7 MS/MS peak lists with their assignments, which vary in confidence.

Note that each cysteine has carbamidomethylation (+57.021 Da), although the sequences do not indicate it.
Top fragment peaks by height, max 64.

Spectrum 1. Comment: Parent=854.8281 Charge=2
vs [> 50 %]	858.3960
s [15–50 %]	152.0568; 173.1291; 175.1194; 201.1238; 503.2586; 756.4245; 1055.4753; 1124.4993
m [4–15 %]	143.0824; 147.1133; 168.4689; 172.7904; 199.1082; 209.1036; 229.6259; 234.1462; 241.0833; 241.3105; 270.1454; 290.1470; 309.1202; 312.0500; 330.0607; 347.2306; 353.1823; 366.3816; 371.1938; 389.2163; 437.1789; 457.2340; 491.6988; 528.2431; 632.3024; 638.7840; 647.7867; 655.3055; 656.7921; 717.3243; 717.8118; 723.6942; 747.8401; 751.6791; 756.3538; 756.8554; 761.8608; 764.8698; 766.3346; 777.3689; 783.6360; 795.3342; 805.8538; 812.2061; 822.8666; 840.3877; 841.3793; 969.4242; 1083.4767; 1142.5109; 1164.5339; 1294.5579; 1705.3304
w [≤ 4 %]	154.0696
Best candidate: TVS[Phospho]TSS[Phospho]QPEENVDR
Confidence: more likely than not, 80%
Competing matches: TVST[Phospho]SS[Phospho]QPEENVDR - less likely, 10%
The site of the modification is ambiguous.
Observed mass: 1707.642 Da
What each peak is (top candidate):
a2	173.13
y1	175.12
b2	201.12
b3-98	270.15
y2	290.15
b4-98	371.19
y3	389.22
y4	503.26
y9-98^2	528.24
y5	632.30
y7-18	840.39
y7-18 iso1	841.38
y7	858.40
y8-17	969.42
y9-98	1055.48
y10-98	1142.51

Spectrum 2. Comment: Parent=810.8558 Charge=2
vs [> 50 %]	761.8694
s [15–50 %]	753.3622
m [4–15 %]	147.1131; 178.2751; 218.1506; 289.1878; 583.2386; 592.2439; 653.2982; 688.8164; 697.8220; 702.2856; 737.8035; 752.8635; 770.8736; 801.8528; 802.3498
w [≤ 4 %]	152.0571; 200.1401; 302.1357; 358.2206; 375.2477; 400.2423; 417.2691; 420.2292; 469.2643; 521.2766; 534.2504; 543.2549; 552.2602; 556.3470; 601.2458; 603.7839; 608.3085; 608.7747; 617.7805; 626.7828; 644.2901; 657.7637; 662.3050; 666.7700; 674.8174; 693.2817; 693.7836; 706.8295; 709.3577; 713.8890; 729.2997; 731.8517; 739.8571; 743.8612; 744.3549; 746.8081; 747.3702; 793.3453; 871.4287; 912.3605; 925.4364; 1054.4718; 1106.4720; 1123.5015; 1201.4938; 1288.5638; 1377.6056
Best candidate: RSRS[Phospho]ESETSTMAAK
Confidence: highly likely, 90%
Competing matches: RS[Phospho]RSESETSTMAAK - less likely, 5%
The site of the modification is ambiguous.
PTMs: phosphorylation on S4; Observed mass: 1619.697 Da
What each peak is (top candidate):
y1	147.11
y2-18	200.14
y2	218.15
y3	289.19
b3	400.24
y4	420.23
b4-98	469.26
y5	521.28
b10-98^2	552.26
b10-18^2	592.24
b10^2	601.25
y6	608.31
b11-98^2	617.78
b12-98^2	653.30
b11-18^2	657.76
b11^2	666.77
b13-98^2	688.82
b12-18^2	693.28
b12-18^2 iso1	693.78
b12^2	702.29
y7	709.36
b13^2	737.80
p-98^2	761.87
p-18^2	801.85
p-17^2	802.35
b7	912.36
y9	925.44
y10	1054.47
y11-98	1123.50
b10	1201.49

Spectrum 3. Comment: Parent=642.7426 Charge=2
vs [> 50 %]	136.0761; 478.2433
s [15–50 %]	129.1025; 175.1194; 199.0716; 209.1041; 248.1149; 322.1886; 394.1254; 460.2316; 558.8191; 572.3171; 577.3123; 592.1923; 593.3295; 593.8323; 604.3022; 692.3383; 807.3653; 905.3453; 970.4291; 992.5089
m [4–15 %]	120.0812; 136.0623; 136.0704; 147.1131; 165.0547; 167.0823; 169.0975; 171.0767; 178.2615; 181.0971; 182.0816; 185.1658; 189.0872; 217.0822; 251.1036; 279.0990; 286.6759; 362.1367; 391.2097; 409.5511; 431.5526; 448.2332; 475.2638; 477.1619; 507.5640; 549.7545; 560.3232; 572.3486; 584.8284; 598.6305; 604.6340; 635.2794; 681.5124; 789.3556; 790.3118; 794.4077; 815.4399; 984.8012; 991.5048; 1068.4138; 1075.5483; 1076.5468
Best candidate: ESYDDVSS[Phospho]FR
Confidence: highly likely, 90%
Competing matches: ESYDDVS[Phospho]SFR - less likely, 5%
The site of the modification is ambiguous.
PTMs: phosphorylation on S8; Observed mass: 1283.471 Da
What each peak is (top candidate):
imm F	120.08
imm Y	136.08
y1	175.12
a2	189.09
b2-18	199.07
b2	217.08
int(SY)	251.10
int(YD)	279.10
y2	322.19
b3-18	362.14
y3-98	391.21
int(YDD)	394.13
b4-18	477.16
y4-98	478.24
y5-98	577.31
b5-18	592.19
y6-98	692.34
y6	790.31
y7-98	807.37
y7	905.35
y8-98	970.43
y8	1068.41

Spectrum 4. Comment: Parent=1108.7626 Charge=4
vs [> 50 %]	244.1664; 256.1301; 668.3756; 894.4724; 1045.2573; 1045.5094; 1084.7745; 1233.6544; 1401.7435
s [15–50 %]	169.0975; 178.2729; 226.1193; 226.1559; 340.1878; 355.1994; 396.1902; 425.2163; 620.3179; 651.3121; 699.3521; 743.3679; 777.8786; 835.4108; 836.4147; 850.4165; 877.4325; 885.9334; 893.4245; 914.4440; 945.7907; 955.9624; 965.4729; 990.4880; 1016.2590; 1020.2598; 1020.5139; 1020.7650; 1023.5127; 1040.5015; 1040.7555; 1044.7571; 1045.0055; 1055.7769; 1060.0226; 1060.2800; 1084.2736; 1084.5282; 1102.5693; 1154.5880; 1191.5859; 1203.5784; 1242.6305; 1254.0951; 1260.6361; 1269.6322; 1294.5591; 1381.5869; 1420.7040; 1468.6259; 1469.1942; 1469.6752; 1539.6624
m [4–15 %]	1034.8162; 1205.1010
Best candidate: unknown
Observed mass: 4431.021 Da

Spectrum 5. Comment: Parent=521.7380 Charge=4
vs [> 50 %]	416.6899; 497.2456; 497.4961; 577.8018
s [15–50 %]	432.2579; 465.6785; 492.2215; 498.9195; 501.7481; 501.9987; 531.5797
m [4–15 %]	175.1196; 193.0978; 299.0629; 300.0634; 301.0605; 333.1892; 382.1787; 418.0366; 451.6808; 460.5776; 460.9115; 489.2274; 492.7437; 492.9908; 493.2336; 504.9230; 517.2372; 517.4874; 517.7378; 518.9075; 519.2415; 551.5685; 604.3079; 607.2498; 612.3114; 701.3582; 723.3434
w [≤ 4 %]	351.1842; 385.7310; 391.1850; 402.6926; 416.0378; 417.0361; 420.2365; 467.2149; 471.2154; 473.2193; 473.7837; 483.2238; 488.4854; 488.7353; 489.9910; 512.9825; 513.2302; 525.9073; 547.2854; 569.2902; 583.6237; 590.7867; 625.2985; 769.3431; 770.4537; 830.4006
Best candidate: GYRDDRS[Phospho]PAREPGDVSAR
Confidence: almost certain, 99%
PTMs: phosphorylation on S7; Observed mass: 2082.923 Da
What each peak is:
y1	175.12
a2	193.10
y3	333.19
y7^2	351.18
b6^2	382.18
b7-98^2	416.69
y4	432.26
b7^2	465.68
b4	492.22
y13^3	493.23
p-98^4	497.25
p-98^4 iso1	497.50
b13^3	513.23
p-18^4	517.24
p-17^4	517.49
p-17^4 iso1	517.74
y14^3	531.58
y5	547.29
b14^3	551.57
y11-17^2	569.29
y11^2	577.80
y6	604.31
b5	607.25
y12-98^2	612.31
y7	701.36
y8	830.40

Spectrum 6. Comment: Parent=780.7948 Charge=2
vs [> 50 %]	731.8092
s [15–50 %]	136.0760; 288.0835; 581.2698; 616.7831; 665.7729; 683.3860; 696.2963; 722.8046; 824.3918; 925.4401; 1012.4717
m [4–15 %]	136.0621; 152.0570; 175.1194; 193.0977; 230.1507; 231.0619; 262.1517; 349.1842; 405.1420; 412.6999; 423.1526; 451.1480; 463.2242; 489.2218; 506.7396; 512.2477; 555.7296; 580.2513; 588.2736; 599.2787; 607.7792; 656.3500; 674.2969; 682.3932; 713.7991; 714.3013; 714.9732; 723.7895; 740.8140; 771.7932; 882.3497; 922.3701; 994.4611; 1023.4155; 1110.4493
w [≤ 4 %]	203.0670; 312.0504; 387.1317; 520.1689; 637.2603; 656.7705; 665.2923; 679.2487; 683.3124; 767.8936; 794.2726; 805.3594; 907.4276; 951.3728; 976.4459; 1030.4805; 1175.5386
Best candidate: DDGYSTKDS[Phospho]YSSR
Confidence: almost certain, 99%
PTMs: phosphorylation on S9; Observed mass: 1559.575 Da
What each peak is:
imm Y	136.08
y1	175.12
a2	203.07
int(TK)	230.15
b2	231.06
y2	262.15
b3	288.08
y3	349.18
y7-98^2	412.70
a4	423.15
b4	451.15
y8-98^2	463.22
y9-98^2	506.74
y4	512.25
b5-18	520.17
y9^2	555.73
y5-98	581.27
y10-98^2	588.27
y11-98^2	616.78
y10^2	637.26
y11-18^2	656.77
y11^2	665.77
y12-98^2	674.30
y5	679.25
y6-98	696.30
p-98^2	731.81
p-18^2	771.79
y6	794.27
y7-98	824.39
b8	882.35
y7	922.37
y8-98	925.44
b9-98	951.37
y9-98	1012.47
y8	1023.42
y9	1110.45
y10-98	1175.54

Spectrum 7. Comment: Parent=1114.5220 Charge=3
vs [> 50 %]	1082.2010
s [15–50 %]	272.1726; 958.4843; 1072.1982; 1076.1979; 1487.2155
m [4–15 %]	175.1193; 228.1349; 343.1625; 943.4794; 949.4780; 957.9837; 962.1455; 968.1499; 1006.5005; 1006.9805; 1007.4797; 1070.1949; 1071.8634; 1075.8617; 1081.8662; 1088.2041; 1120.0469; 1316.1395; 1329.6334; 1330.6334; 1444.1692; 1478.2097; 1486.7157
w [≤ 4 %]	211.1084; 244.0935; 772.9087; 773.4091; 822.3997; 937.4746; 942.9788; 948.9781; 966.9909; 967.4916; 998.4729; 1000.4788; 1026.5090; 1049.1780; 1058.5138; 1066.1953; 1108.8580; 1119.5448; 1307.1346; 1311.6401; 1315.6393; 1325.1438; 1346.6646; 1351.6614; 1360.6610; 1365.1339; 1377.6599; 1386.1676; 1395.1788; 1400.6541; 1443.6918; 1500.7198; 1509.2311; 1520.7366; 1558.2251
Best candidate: unknown
Observed mass: 3340.544 Da

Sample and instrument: Species in the dataset: Saccharomyces cerevisiae and Homo sapiens. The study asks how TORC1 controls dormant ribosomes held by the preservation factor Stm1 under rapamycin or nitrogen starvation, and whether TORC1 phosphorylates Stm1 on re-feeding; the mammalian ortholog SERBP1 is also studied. The spectra were recorded on Orbitrap Fusion Lumos.